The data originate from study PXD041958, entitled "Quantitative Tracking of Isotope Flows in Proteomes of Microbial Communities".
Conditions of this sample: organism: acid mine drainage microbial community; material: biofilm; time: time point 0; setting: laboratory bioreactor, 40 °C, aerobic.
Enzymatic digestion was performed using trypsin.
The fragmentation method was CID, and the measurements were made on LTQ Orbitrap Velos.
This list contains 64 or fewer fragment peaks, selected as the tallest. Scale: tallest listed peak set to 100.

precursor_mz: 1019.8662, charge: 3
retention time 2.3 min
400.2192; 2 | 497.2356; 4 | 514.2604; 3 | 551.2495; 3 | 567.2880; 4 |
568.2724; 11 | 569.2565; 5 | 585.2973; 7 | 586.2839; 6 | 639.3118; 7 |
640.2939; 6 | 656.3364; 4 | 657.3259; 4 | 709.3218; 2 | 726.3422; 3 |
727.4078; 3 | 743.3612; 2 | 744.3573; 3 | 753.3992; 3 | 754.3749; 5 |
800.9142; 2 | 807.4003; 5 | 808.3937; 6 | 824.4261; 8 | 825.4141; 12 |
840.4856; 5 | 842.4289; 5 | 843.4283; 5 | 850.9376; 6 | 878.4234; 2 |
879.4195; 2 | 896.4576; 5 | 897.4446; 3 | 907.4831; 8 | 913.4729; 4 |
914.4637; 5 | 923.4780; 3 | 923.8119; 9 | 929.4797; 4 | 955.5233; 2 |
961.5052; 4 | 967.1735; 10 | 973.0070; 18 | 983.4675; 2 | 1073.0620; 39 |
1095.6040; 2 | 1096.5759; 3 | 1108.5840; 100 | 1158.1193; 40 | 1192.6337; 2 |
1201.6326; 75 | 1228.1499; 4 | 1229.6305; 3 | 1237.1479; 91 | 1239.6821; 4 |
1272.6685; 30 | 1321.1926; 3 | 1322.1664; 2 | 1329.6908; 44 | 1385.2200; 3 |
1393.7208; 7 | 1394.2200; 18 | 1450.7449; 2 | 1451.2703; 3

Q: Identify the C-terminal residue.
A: Lysine (K)

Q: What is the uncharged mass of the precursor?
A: Take the m/z, subtract 1.00728, multiply what remains by 3, and you get 3056.577 Da.

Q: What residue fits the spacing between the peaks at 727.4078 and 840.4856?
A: The gap equals 113.0778 and corresponds to leucine or isoleucine (L/I), which has a residue mass of 113.0841.

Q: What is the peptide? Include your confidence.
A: SALQNAASVASLMLTTEVMIADIPEKEPK (0.99)

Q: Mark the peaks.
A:
ion	m/z
b4	400.22
b5-17	497.24
b5	514.26
b6-18	567.29
b6-17	568.27
b6	585.30
b7-17	639.31
b7	656.34
b8-17	726.34
y6	727.41
b8	743.36
b9-18	824.43
b9-17	825.41
y7	840.49
b9	842.43
b9 isotope	843.43
y15(2+)	850.94
b10-17	896.46
y16(2+)	907.48
b10	913.47
y26(3+)	929.48
y27(3+)	967.17
y17(2+)	973.01
b11-17	983.47
y19(2+)	1073.06
b12-17	1096.58
y20(2+)	1108.58
y21(2+)	1158.12
y22-18(2+)	1192.63
y22(2+)	1201.63
y23-18(2+)	1228.15
y23(2+)	1237.15
y24(2+)	1272.67
y25-17(2+)	1321.19
y25(2+)	1329.69
y26-17(2+)	1385.22
y26(2+)	1393.72
y26(2+) isotope	1394.22